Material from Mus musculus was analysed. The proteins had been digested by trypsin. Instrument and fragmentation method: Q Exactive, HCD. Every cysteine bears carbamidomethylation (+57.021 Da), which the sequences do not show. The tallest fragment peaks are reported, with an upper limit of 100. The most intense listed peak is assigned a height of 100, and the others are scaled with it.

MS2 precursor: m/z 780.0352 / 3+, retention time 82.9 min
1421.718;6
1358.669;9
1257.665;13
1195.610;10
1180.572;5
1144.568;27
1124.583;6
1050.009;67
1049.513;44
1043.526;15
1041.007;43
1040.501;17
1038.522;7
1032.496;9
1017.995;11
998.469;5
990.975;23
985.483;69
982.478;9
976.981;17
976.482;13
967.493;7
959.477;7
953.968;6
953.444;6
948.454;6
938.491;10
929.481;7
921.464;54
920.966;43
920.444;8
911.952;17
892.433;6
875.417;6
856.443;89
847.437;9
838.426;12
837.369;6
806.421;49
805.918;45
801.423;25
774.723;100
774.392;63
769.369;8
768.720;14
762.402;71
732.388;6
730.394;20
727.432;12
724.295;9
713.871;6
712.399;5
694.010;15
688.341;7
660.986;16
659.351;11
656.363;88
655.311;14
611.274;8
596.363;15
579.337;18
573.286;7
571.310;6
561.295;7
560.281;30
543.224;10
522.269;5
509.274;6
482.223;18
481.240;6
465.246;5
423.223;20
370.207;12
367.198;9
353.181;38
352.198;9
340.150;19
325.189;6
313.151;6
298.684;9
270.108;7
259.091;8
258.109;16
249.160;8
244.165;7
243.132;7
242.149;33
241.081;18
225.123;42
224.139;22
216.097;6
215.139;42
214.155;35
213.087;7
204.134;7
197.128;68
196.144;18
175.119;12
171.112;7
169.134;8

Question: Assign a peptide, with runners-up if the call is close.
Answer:
1. ELDPTNM(+15.99)TYITNQAAVHFEK (confidence 90%)

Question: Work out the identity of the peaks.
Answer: {"a2": 215.139, "b2-H2O": 225.123, "b2": 243.132, "b3-H2O": 340.150, "y3": 423.223, "y8++": 465.246, "y9++": 522.269, "y4": 560.281, "y5": 659.351, "y17+++": 660.986, "y6": 730.394, "y7": 801.423, "y8": 929.481, "y17++": 990.975, "y9": 1043.526, "y10": 1144.568, "y11": 1257.665}